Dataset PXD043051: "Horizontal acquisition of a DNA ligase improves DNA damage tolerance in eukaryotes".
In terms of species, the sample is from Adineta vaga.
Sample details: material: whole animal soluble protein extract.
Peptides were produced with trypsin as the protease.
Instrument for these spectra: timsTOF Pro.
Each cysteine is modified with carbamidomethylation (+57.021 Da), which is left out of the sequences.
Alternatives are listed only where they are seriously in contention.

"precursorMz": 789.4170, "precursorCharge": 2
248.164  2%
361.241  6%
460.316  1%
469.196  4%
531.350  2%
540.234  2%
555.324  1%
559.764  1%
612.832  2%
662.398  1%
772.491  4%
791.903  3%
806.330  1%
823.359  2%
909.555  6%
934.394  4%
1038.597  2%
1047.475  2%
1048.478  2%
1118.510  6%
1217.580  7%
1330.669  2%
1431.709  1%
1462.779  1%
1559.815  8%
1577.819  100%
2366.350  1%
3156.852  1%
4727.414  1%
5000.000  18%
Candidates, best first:
1. (pyro)-QLEDAEHQIAVLTK	0.99
Chemical formula: C69H112N18O24 | Calculated monoisotopic mass: 1576.8097 Da | Precursor mass error: +6.2 ppm | Intensity explained: 80% | Bond coverage: 11 of 13 | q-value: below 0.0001 | Observed mass: 1576.819 Da | Residues the ladder does not order: Q1-E3
Matched peaks:
248.164  2% = y2
361.241  6% = y3
460.316  1% = y4
469.196  4% = b4
531.350  2% = y5
540.234  2% = b5
555.324  1% = y10^2
559.764  1% = b10^2
612.832  2% = y11^2
662.398  1% = ?
772.491  4% = y7
791.903  3% = ?
806.330  1% = b7
823.359  2% = ?
909.555  6% = y8
934.394  4% = b8
1038.597  2% = y9
1047.475  2% = b9
1048.478  2% = ?
1118.510  6% = b10
1217.580  7% = b11
1330.669  2% = b12
1431.709  1% = b13
1462.779  1% = ?
1559.815  8% = ?
1577.819  100% = precursor
2366.350  1% = ?
3156.852  1% = ?
4727.414  1% = ?
5000.000  18% = ?